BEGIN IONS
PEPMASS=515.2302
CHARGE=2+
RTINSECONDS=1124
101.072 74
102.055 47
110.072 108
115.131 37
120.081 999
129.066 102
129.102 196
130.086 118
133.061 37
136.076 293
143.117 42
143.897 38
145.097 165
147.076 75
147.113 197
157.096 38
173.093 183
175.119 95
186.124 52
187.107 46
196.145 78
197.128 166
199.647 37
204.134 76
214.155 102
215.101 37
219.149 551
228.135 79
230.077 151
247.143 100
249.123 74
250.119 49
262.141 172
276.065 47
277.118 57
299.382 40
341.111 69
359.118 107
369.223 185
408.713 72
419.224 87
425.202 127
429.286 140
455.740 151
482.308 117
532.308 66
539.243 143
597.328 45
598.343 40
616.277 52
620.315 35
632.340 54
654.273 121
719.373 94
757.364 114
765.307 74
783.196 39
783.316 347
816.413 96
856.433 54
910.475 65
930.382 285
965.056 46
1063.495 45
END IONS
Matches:
1. VFEDNYDK, high
Modifications: none | Formula: C46H64N10O17 | Mass error: +0.7 ppm | Matched intensity: 55% | Precursor neutral mass: 1028.446 Da | Stretches of unproven order: none
Fragment matches:
147.11 y1
262.14 y2
425.20 y3
539.24 y4
654.27 y5
783.32 y6
930.38 y7
247.14 b2
129.10 y1-H2O
130.09 y1-NH3
765.31 y6-H2O
219.15 a2
230.08 internal DN
249.12 internal FE-CO
277.12 internal FE
341.11 internal EDN-H2O
359.12 internal EDN
102.06 imm E
120.08 imm F
136.08 imm Y

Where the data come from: Proteolysis was carried out with trypsin. Acquisition: HCD on Q Exactive HF.